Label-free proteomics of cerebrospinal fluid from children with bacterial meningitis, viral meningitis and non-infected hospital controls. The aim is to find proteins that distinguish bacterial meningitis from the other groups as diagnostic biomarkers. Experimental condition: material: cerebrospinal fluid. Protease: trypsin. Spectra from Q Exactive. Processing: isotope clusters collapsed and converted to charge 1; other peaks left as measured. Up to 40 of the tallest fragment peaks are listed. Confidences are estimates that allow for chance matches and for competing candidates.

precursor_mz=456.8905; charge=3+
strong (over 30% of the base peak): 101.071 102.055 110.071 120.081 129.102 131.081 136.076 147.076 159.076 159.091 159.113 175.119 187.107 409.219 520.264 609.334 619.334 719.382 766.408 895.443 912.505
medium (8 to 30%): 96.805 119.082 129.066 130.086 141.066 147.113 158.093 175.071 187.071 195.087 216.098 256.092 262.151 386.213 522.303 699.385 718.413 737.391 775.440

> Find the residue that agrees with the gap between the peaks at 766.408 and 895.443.
Gap: 129.035 | Match: glutamate (E) | Residue mass: 129.043

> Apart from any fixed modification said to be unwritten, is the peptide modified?
Yes. Modification(s): carbamidomethylation on C9 and carbamidomethylation on K10.

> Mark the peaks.
120.081 is imm F | 102.055 is imm E | 175.119 is y1 | 159.076 is b2 | 895.443 is y6 | 131.081 is a2 | 766.408 is y5 | 520.264 is y3 | 619.334 is y4 | 141.066 is b2-H2O | 158.093 is y1-NH3

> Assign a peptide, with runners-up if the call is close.
1. TGESVEFVC(cam)K(cam)R (prob. 0.90)

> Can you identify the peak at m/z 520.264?
The ion y3 accounts for m/z 520.264: the last 3 residues (CKR), charge 1+.

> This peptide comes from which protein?
Complement factor H (CFH, P08603), residues 1193 to 1203.

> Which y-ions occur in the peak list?
y1, y3, y4, y5 and y6.

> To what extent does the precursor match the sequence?
The calculated m/z equals 456.8907; accordingly, the error equals -0.5 ppm.